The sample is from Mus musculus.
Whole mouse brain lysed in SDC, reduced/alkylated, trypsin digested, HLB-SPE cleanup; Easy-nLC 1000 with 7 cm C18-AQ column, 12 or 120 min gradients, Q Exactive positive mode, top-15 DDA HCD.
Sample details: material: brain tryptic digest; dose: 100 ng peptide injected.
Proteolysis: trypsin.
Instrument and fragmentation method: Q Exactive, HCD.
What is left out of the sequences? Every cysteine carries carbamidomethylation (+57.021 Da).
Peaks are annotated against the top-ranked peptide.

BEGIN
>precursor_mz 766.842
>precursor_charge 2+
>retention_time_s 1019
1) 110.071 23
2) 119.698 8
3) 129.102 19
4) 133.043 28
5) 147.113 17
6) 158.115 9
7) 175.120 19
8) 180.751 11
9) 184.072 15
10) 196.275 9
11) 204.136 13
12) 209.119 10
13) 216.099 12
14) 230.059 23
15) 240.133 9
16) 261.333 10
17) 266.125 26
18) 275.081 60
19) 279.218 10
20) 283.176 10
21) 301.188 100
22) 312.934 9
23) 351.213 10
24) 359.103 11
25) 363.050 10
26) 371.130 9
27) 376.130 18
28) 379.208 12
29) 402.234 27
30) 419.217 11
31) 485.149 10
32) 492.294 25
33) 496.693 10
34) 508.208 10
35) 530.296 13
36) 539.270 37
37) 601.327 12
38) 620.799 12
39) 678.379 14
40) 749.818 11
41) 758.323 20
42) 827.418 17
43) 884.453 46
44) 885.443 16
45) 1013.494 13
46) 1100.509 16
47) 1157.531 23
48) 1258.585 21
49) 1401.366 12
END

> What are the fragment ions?
y1 147.113, y2 204.136, y3 301.188, y4 402.234, y5 530.296, y6 601.327, y8 827.418, y9 884.453, y10 1013.494, y11 1100.509, y12 1157.531, y13 1258.585, b2 275.081, b3 376.130, y1-H2O 129.102, y3-H2O 283.176, y13-H2O 2+ 620.799, b3-NH3 359.103, a1 133.043, p-NH3 2+ 758.323, internal NT 216.099

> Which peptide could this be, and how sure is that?
CNTGSEGPEAQTPGK (99%)

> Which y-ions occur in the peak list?
y1, y2, y3, y4, y5, y6, y8, y9, y10, y11, y12 and y13.